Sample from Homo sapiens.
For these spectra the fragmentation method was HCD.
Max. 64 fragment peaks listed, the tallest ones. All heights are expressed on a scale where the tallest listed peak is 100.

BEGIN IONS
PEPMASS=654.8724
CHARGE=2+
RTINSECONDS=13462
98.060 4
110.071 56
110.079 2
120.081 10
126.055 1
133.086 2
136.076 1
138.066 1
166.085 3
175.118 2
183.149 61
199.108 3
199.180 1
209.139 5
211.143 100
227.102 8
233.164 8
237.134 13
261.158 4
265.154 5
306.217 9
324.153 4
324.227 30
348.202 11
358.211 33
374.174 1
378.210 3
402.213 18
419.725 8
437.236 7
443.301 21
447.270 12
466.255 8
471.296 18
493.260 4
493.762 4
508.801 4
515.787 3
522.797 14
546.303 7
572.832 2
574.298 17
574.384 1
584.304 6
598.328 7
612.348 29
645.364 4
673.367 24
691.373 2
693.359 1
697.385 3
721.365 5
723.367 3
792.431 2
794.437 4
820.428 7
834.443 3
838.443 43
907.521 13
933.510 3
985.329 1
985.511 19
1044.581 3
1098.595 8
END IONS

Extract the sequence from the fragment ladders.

Converting the precursor at m/z 654.8724 (2+) to neutral mass gives 1307.730 Da.

y series read C-terminus first; origin at water plus a proton (19.018):
y1 166.085: +147.067 = F
y2 265.154: +99.069 = V
y3 402.213: +137.059 = H
y5 612.348: +210.135 = a gap that may be L/I + P (this step gives no order)
y7 838.443: +226.095 = a gap that may be E + P (this step gives no order)
y8 985.511: +147.068 = F
y9 1098.595: +113.084 = L/I
Last y ion to MH+: 210.14 = a gap that may be L/I + P (this step gives no order)

b series read N-terminus first; origin at a proton (1.007):
b2 211.143: +210.136 = a gap that may be L/I + P (this step gives no order)
b3 324.227: +113.084 = L/I
b4 471.296: +147.069 = F
b6 697.385: +226.089 = a gap that may be E + P (this step gives no order)
b7 794.437: +97.052 = P
b8 907.521: +113.084 = L/I
b9 1044.581: +137.060 = H
Last b ion to MH+ minus water: 246.15 = a gap that may be F + V (this step gives no order)

That gives {210.136}LF{226.089}PLHVF; these steps do not settle the rest. Each L may be isoleucine.

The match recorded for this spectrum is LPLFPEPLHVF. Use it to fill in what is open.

The gap of 210.136 is LP, calculated 210.137.
The gap of 226.089 is PE, calculated 226.095.
The peptide's calculated mass is 1307.728 Da.

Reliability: high
Peak annotations:
211.143,b2
183.149,a2
110.071,immonium H
838.443,y7
358.211,internal-PLF
324.227,b3
612.348,y5
673.367,internal-PEPLHV
443.301,a4
985.511,y8
471.296,b4
402.213,y3
574.298,internal-PEPLH
522.797,b9²⁺
237.134,internal-HV
907.521,b8
447.270,internal-PLHV
348.202,internal-PLH
120.081,immonium F
306.217,b3-H2O
1098.595,y9
419.725,y7²⁺
227.102,internal-PE
233.164,internal-LF-CO
598.328,y10²⁺
437.236,internal-PEPL
820.428,y7-H2O
584.304,internal-PLFPE
265.154,y2
209.139,internal-HV-CO
493.762,y8²⁺ M+1
493.260,y8²⁺
794.437,b7
324.153,internal-PEP
261.158,internal-LF
166.085,y1
1044.581,b9
697.385,b6
199.108,internal-PE-CO